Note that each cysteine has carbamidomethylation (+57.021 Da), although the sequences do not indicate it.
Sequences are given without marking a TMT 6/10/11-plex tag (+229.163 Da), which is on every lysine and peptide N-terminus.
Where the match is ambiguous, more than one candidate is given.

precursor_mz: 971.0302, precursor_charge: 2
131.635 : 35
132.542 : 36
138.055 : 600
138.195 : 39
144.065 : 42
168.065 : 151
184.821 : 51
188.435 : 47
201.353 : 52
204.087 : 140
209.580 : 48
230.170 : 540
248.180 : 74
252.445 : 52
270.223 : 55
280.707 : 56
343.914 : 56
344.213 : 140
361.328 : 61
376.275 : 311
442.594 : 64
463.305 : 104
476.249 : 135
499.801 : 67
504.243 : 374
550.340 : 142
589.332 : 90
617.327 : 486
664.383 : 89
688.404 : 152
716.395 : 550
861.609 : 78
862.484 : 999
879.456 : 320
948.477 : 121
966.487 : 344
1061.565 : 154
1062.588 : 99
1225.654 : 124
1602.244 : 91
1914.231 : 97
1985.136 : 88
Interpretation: NCLVYSIPTNSSK
Estimated probability: 99%
Modifications: only the fixed ones
Theoretical neutral mass: 1940.0443 Da
Mass error: +0.8 ppm
Intensity explained: 72%
Bonds covered: 11 of 12
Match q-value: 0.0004
Protein: Centromere/kinetochore protein zw10 homolog (ZW10, O43264)
Order not shown by the fragments: P8-T9
Ions assigned: 376.275 y1, 463.305 y2, 550.340 y3, 664.383 y4, 862.484 y6, 1062.588 y8, 1225.654 y9, 344.213 b1, 504.243 b2, 617.327 b3, 716.395 b4, 879.456 b5, 966.487 b6, 948.477 b6-H2O, 1061.565 b7-H2O, 476.249 a2, 589.332 a3, 688.404 a4, 230.170 whole tag

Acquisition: Sample species: Homo sapiens. Sample details: material: lung tissue; clinical group: never-smoker lung adenocarcinoma without EGFR or ALK alteration; extract: tryptic peptides, high-pH reversed-phase fraction, global proteome; fraction: 14. Proteins were cut into peptides with trypsin. Instrument: Q Exactive; fragmentation: HCD.